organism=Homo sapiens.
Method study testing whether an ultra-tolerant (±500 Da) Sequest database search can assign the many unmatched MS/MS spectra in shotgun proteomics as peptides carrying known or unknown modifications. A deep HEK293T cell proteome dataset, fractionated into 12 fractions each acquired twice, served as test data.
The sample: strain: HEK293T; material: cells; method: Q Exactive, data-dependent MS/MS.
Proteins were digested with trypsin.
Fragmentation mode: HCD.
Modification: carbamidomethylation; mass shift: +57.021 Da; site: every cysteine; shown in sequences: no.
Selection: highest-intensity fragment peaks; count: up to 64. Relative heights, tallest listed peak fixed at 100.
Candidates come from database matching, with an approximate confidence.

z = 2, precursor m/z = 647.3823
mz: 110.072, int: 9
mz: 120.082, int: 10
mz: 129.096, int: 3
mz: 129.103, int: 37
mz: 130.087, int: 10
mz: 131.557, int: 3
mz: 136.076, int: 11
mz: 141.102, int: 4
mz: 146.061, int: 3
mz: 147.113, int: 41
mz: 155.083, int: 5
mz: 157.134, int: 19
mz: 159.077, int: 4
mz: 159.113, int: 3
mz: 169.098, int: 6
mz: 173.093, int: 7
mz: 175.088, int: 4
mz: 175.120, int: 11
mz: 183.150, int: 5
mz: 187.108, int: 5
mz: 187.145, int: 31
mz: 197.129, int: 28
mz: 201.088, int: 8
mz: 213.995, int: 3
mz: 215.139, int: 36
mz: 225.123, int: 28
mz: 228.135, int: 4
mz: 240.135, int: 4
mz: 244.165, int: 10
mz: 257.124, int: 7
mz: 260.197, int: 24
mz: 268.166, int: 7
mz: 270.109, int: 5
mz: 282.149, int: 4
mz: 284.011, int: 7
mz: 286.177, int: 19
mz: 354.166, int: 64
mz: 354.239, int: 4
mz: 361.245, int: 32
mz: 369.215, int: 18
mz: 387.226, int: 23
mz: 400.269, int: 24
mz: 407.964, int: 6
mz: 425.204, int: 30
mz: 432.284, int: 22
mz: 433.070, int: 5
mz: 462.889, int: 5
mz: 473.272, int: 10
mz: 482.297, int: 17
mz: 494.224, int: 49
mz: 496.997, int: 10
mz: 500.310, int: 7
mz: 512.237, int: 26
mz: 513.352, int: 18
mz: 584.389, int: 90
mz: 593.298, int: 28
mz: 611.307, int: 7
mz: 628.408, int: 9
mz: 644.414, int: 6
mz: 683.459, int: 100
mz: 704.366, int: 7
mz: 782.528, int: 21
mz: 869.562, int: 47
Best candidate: [Gln->pyro-Glu]-QIEASVVAIRPK - 0.99
Modified residues: cyclisation to pyroglutamate on the N-terminus
Calculated mass: 1292.7452 Da
Matched intensity: 65%
Cleavages seen: 10 of 11
From protein: Trophinin (TRO, Q12816)
Residues: 287-298
Precursor neutral mass: 1292.750 Da
Order not fixed by the main ion series: Q1-I2
Peak labels: y1 at 147.113, y2 at 244.165, y3 at 400.269, y4 at 513.352, y5 at 584.389, y6 at 683.459, y7 at 782.528, y8 at 869.562, b2 at 225.123, b3 at 354.166, b4 at 425.204, b5 at 512.237, b6 at 611.307, y1-H2O at 129.103, y1-NH3 at 130.087, b5-H2O at 494.224, b6-H2O at 593.298, a2 at 197.129, int(AS) at 159.077, int(SV-CO) at 159.113, int(SV-H2O) at 169.098, int(EA-CO) at 173.093, int(SV) at 187.108, int(EA) at 201.088, int(SVV-H2O) at 268.166, int(SVV) at 286.177